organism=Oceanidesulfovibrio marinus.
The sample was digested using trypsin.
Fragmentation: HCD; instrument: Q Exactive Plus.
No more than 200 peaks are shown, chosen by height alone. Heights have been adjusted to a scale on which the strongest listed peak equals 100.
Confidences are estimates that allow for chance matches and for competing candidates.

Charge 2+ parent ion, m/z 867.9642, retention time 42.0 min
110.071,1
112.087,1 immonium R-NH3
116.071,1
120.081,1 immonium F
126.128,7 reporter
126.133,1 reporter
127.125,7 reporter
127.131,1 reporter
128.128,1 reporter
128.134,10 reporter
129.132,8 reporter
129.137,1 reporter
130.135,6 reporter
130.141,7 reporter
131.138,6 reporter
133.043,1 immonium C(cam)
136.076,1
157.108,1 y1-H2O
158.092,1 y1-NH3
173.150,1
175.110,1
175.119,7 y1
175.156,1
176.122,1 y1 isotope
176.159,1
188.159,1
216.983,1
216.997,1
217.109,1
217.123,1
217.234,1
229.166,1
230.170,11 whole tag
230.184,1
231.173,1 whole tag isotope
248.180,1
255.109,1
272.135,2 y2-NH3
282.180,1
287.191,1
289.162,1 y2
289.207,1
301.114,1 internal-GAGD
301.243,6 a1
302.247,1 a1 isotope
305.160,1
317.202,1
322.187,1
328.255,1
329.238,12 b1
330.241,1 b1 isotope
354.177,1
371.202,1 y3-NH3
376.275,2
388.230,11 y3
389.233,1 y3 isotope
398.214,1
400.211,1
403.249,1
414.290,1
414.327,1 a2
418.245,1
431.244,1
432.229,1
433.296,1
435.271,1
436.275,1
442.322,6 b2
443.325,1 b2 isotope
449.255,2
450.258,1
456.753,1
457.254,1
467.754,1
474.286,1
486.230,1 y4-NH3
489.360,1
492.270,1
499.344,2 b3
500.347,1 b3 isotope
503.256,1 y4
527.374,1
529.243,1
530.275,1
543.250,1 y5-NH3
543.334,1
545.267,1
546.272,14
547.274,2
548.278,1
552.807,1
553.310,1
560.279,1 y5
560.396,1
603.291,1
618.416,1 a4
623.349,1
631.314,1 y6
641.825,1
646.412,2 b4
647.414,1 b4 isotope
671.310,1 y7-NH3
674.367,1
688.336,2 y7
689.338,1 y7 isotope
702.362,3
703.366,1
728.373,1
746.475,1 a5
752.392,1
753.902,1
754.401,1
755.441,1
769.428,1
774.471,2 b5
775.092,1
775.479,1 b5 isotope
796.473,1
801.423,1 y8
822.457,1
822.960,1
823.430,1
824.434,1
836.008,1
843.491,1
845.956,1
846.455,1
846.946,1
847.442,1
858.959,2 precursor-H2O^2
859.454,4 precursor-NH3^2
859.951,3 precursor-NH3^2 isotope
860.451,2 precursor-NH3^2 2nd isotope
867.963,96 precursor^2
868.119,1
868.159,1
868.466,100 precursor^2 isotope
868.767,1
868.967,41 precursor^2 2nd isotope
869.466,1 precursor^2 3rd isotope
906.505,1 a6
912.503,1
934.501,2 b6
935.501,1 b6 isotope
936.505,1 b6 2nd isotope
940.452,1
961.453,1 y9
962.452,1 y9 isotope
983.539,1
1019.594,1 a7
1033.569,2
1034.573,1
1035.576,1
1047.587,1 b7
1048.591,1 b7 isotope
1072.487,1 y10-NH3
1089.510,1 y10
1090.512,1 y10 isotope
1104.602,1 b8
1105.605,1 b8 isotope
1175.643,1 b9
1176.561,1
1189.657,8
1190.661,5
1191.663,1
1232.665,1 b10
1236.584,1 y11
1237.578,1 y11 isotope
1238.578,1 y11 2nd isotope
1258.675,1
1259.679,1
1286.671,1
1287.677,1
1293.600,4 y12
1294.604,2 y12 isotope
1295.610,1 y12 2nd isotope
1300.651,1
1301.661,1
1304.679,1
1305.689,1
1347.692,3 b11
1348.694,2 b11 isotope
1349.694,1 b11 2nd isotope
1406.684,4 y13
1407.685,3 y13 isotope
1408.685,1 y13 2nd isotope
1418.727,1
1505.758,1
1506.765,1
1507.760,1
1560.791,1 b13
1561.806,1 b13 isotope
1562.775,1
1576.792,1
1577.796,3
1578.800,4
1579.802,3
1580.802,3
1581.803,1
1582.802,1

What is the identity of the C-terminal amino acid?
R, that is, arginine.

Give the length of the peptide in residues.
It contains 14 residues.

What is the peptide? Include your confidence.
[+229.1629]-VLGFQC[+57.0215]IGAGDVNR
Certainty: confident, 99%
Alternative assignments: none

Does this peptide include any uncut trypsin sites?
No missed cleavages.